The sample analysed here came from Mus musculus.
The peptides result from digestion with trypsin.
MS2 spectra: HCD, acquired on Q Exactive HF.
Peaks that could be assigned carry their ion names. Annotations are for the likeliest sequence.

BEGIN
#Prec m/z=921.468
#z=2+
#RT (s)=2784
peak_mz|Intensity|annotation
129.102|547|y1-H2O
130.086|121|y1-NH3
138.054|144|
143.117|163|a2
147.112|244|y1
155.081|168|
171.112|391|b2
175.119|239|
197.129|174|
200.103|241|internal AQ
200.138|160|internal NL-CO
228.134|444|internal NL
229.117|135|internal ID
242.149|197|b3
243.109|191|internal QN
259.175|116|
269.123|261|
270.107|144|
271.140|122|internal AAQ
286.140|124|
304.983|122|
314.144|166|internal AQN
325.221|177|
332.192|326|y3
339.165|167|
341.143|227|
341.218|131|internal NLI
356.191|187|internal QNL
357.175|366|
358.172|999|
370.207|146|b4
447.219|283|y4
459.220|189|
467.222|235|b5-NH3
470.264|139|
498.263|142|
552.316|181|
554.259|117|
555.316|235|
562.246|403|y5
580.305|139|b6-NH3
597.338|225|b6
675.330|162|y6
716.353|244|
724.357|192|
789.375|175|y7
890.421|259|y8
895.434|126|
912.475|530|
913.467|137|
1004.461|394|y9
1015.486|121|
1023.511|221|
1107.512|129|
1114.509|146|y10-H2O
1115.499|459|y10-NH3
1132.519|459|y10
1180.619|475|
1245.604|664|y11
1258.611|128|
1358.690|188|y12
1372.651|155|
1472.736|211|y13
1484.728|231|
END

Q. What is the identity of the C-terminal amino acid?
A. The residue is lysine (K).

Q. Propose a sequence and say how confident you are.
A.
1. VAAQNLIQNTNIDN(deam)GQK	99%

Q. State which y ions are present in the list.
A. y1, y3, y4, y5, y6, y7, y8, y9, y10, y11, y12 and y13.

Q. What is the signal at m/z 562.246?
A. The peak at m/z 562.246 is y5: the last 5 residues (DNGQK), charge 1+.

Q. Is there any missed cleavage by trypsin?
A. No missed cleavages.